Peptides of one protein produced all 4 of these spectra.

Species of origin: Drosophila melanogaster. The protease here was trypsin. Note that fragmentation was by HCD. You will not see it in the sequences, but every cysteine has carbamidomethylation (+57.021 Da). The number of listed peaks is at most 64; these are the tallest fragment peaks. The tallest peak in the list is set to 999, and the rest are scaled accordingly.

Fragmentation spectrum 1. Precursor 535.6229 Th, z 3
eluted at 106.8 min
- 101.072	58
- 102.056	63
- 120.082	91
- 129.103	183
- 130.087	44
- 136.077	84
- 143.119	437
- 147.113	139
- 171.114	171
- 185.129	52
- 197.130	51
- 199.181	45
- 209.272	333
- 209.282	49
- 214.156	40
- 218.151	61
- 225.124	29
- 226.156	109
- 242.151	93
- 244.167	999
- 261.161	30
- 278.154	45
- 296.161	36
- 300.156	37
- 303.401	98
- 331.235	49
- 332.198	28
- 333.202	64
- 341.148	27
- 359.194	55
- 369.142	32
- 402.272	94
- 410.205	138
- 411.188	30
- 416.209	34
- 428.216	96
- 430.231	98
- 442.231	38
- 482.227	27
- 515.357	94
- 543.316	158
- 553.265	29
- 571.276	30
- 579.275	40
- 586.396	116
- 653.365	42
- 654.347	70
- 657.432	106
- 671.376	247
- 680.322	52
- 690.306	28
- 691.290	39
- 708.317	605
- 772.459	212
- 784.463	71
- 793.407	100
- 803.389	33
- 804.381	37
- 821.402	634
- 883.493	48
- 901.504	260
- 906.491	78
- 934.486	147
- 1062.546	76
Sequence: QRMYELIQIADPK (99%)
Fragment ions: {"101.072": "a1", "102.056": "imm(E)", "129.103": "y1-H2O", "130.087": "y1-NH3", "136.077": "imm(Y)", "147.113": "y1", "185.129": "int(IA)", "214.156": "int(IQ-CO)", "226.156": "y2-H2O", "242.151": "int(IQ)", "244.167": "y2", "300.156": "int(IAD)", "359.194": "y3", "416.209": "b3", "428.216": "int(QIAD)", "430.231": "y4", "543.316": "y5", "579.275": "b4", "653.365": "y6-H2O", "654.347": "y6-NH3", "671.376": "y6", "680.322": "a5", "690.306": "b5-H2O", "691.290": "b5-NH3", "708.317": "b5", "784.463": "y7", "793.407": "a6", "803.389": "b6-H2O", "804.381": "b6-NH3", "821.402": "b6", "906.491": "a7", "934.486": "b7", "1062.546": "b8"}

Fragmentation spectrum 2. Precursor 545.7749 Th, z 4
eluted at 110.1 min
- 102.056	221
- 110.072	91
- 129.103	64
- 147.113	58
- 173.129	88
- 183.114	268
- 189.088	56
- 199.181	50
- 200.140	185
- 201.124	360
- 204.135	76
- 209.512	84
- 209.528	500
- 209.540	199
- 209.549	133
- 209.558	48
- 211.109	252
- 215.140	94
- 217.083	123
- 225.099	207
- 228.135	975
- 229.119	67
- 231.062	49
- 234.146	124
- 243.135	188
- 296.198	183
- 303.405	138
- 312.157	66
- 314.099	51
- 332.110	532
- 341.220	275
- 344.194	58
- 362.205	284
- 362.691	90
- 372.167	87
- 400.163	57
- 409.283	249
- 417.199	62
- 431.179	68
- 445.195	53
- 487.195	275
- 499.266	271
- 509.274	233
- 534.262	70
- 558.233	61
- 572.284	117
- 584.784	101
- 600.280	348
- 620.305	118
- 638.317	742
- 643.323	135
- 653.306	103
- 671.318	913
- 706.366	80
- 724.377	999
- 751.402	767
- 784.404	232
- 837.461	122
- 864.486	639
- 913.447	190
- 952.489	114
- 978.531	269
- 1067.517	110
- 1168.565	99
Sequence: SHFDLAIEVTDDLPQHGTGK (99%)
Fragment ions: {"102.056": "imm(E)", "110.072": "imm(H)", "129.103": "y1-H2O", "147.113": "y1", "204.135": "y2", "225.099": "b2", "314.099": "int(TDD-H2O)", "332.110": "int(TDD)", "344.194": "y4-H2O", "362.205": "y4", "362.691": "y7^2+", "372.167": "b3", "400.163": "int(HFD)", "431.179": "int(VTDD)", "445.195": "int(EVTD)", "487.195": "b4", "499.266": "y5", "534.262": "y10^2+", "572.284": "a5", "584.784": "y11^2+", "600.280": "b5", "643.323": "a6", "653.306": "b6-H2O", "671.318": "b6", "706.366": "y7-H2O", "724.377": "y7", "784.404": "b7", "837.461": "y8", "913.447": "b8", "952.489": "y9", "1067.517": "y10", "1168.565": "y11"}

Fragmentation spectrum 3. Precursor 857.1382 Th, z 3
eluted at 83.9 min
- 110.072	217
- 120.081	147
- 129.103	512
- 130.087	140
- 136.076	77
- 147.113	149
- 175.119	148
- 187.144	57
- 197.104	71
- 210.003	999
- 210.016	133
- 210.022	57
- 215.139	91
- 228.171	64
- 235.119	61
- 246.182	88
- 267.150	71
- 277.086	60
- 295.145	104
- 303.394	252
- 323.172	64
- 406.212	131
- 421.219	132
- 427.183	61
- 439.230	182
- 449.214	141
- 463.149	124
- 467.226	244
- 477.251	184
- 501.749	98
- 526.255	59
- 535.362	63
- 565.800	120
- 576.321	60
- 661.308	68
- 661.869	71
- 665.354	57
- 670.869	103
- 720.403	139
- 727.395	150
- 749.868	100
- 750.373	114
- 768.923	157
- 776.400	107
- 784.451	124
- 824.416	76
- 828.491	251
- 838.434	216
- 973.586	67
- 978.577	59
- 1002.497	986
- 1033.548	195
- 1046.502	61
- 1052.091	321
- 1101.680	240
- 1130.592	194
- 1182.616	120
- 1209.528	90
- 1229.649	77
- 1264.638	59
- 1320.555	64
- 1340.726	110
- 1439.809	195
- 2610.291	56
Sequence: ELSHPIAREPPIVKPEEAVACVK (99%)
Fragment ions: {"110.072": "imm(H)", "129.103": "y1-H2O", "130.087": "y1-NH3", "147.113": "y1", "215.139": "a2", "228.171": "y2-H2O", "235.119": "int(HP)", "246.182": "y2", "406.212": "y3", "427.183": "int(PEEA)", "439.230": "a4", "449.214": "b4-H2O", "467.226": "b4", "477.251": "y4", "501.749": "y9^2+", "526.255": "int(PEEAV)", "535.362": "int(PPIVK)", "565.800": "b10^2+", "576.321": "y5", "661.869": "b12-H2O^2+", "670.869": "b12^2+", "720.403": "b13^2+", "768.923": "y14^2+", "776.400": "y7", "784.451": "b14^2+", "1002.497": "y9", "1033.548": "b9", "1052.091": "y19^2+", "1130.592": "b10", "1229.649": "y11", "1340.726": "b12", "1439.809": "b13"}

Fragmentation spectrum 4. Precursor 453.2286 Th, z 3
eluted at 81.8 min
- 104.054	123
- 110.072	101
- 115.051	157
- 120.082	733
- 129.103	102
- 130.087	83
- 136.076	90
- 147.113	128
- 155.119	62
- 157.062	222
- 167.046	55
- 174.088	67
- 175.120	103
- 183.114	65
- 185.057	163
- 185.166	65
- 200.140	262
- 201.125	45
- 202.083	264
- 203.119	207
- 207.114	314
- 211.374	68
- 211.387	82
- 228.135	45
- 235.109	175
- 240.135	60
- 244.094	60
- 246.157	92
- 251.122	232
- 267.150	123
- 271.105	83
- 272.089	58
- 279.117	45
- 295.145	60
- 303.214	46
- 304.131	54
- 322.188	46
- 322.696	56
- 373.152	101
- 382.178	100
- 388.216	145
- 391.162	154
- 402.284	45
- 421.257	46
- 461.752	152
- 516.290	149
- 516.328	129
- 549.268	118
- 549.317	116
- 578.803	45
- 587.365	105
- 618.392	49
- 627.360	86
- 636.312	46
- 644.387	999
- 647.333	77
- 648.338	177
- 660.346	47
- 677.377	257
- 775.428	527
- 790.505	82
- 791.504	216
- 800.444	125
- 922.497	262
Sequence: SNSFFMGANVRK (99%)
Fragment ions: {"104.054": "imm(M)", "120.082": "imm(F)", "129.103": "y1-H2O", "130.087": "y1-NH3", "147.113": "y1", "174.088": "a2", "185.057": "b2-NH3", "202.083": "b2", "207.114": "int(SF-CO)", "235.109": "int(SF)", "251.122": "int(FM-CO)", "267.150": "int(FF-CO)", "271.105": "b3-H2O", "272.089": "b3-NH3", "279.117": "int(FM)", "295.145": "int(FF)", "303.214": "y2", "322.696": "y6^2+", "382.178": "int(SFF)", "388.216": "y7^2+", "402.284": "y3", "461.752": "y8^2+", "516.328": "y4", "578.803": "y10^2+", "587.365": "y5", "627.360": "y6-NH3", "644.387": "y6", "775.428": "y7", "922.497": "y8"}

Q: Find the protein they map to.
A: GM14349p (anon-WO0153538.36, Q9VAC1).

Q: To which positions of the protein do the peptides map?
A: ELSHPIAREPPIVKPEEAVACVK (37-59), SNSFFMGANVRK (116-127), SHFDLAIEVTDDLPQHGTGK (210-229), QRMYELIQIADPK (445-457).

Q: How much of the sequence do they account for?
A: Sequence coverage: 68/477 residues, 14%.